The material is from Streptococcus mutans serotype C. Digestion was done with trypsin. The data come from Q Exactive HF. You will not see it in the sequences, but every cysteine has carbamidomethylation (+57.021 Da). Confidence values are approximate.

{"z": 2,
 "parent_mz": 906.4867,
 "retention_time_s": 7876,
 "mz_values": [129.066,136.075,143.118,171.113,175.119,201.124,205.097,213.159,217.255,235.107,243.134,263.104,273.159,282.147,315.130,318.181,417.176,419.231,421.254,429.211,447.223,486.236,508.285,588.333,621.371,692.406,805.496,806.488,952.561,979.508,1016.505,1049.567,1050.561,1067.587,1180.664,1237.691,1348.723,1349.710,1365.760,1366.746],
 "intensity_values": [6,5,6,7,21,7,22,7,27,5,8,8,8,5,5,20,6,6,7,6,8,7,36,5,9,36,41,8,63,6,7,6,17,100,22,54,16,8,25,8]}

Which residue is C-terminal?
R, arginine.

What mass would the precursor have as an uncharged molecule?
1810.959 Da, obtained as 2 × (m/z − 1.00728).

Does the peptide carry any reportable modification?
Yes. Modification entry: deamidation on N8.

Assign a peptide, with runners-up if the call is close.
- FGLEQGLN(deam)FIAISFVR (confidence 99%)

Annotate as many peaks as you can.
ion	m/z
int GL-28	143.118
int GL	171.113
y1	175.119
int IS	201.124
b2	205.097
int SF	235.107
int LE	243.134
int N(deam)F	263.104
int EQG	315.130
b3	318.181
a4	419.231
y3	421.254
b4-18	429.211
b4	447.223
y4	508.285
y5	621.371
y6	692.406
y7	805.496
y8	952.561
y9-18	1049.567
y9-17	1050.561
y9	1067.587
y10	1180.664
y11	1237.691
y12-17	1348.723
y12	1365.760

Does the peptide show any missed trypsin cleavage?
No, none.

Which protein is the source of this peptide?
Pyruvate kinase (pyk, A0AAX1K3G1), residues 208 to 223.

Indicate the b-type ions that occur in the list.
b2, b3 and b4.

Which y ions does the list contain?
y1, y3, y4, y5, y6, y7, y8, y9, y10, y11 and y12.